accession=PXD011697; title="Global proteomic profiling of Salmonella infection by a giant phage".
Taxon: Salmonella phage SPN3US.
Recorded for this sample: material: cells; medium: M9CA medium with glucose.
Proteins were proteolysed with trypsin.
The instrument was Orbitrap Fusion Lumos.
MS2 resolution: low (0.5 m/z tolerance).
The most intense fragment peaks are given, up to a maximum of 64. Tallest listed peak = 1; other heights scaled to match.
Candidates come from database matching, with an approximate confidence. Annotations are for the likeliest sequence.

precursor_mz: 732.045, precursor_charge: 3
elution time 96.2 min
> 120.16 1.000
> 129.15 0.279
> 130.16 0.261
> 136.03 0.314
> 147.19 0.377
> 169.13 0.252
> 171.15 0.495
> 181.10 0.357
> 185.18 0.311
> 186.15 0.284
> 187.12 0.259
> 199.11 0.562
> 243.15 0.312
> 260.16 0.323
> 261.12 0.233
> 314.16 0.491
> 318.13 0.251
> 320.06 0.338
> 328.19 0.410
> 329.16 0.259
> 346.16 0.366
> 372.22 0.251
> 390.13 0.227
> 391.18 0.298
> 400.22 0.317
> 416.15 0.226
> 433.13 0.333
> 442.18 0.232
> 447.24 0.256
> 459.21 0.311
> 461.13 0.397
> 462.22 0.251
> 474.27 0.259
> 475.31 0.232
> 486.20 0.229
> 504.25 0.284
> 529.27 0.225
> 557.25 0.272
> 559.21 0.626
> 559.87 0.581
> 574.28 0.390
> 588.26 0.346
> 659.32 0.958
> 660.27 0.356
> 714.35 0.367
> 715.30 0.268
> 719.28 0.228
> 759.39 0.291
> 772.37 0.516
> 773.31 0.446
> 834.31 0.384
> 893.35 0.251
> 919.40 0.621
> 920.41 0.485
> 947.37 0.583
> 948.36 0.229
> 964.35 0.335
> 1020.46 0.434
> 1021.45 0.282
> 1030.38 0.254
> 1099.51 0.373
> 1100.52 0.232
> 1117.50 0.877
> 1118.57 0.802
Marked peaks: y1 at 147.19, y2 at 260.16, y4 at 474.27, y5 at 588.26, y6 at 659.32, y7 at 772.37, y8 at 919.40, y9 at 1020.46, y10 at 1117.50, y10^2 at 559.21, b3 at 314.16, b4 at 461.13, b5 at 574.28, b8 at 893.35, b8^2 at 447.24, b9 at 964.35, b5-NH3 at 557.25, b14-H2O^2 at 759.39, imm(F) at 120.16, y6+i at 660.27, y9+i at 1021.45
Possible sequences:
1. ANQFLGM(ox)DALPTFIANDVIK, probability 99%
Modified residues: oxidation on M7
Monoisotopic mass: 2193.1140 Da
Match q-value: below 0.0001
Neutral mass: 2193.113 Da